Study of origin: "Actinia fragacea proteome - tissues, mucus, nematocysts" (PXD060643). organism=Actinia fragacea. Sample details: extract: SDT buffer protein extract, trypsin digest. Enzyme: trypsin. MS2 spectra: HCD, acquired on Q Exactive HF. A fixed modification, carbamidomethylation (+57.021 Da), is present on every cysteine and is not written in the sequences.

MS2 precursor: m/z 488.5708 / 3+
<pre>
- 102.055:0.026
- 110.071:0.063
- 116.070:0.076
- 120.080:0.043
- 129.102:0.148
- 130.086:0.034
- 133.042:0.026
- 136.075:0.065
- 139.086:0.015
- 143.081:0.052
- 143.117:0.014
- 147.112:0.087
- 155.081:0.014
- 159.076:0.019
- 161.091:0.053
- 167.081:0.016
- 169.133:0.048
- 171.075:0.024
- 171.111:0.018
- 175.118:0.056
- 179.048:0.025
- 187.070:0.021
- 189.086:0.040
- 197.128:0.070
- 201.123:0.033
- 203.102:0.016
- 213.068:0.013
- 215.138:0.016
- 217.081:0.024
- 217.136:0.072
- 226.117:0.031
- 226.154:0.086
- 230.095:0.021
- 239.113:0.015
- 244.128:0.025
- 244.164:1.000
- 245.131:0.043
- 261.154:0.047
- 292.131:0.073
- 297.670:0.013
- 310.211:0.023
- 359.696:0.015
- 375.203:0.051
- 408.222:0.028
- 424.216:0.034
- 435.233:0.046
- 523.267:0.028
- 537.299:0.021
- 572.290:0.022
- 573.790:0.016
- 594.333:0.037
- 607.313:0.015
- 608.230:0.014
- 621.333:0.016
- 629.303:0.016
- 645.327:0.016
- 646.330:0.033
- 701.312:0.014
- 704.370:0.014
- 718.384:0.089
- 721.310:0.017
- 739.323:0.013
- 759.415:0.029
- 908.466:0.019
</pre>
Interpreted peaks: y(1) +K (147.112) | y(2) +N (261.154) | y(3) +Y (424.216) | y(4) +L (537.299) | y(7) +EEL (908.466) | y(8)++ +H (523.267) | y(9)++ +T (573.790) | b(2) +ST (189.086) | y(1)-H2O (129.102) | y(1)-NH3 (130.086) | y(2)-NH3 (244.128) | y(10)-H2O++ (629.303) | b(2)-H2O (171.075) | a(2) (161.091) | imm(E) (102.055) | imm(H) (110.071) | imm(Y) (136.075)
Best candidate: STETHEELLYNK
Confidence: 99%
Chemical formula: C63H98N16O24
Calculated mass: 1462.6940 Da
Precursor error: -2.3 ppm
Share of listed intensity explained: 23%
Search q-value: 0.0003
From protein: NADH-ubiquinone oxidoreductase subunit 8-like (LOC116290328, A0A6P8HC32)
Protein positions: 173-184